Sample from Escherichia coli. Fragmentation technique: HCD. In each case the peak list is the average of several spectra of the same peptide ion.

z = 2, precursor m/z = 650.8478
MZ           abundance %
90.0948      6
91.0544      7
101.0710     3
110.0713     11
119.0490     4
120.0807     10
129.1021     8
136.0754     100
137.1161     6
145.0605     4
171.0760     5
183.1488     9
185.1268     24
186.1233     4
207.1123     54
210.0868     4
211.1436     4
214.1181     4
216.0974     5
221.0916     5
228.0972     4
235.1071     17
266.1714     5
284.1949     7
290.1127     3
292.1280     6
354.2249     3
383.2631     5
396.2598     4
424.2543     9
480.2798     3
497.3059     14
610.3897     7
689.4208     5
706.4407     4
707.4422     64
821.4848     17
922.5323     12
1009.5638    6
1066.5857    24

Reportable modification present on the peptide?
Yes. Modification list: a heavy SILAC label on R12.

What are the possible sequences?
AYGSTNPINVVR[Label:13C(6)15N(4)]
How sure: 99%

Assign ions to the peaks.
136.08: imm. Y
145.06: int. GS
183.15: int. PI-CO
185.13: y1
186.12: int. NV-CO
207.11: a2
211.14: int. PI
214.12: int. NV
216.10: int. TN
221.09: int. YG
235.11: b2
284.19: y2
292.13: b3
354.22: y6^2
383.26: y3
424.25: int. PINV
480.28: y4-NH3
497.31: y4
610.39: y5
707.44: y6
821.48: y7
922.53: y8
1009.56: y9
1066.59: y10

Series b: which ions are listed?
b2 and b3.

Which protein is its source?
Small ribosomal subunit protein uS5 (rpsE, P0A7W1), residues 127 to 138.

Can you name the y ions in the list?
y1, y2, y3, y4, y5, y6, y7, y8, y9 and y10.

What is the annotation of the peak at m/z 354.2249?
The annotation at m/z 354.2249 is y6^2, which stands for the last 6 residues (PINVVR), charge 2+.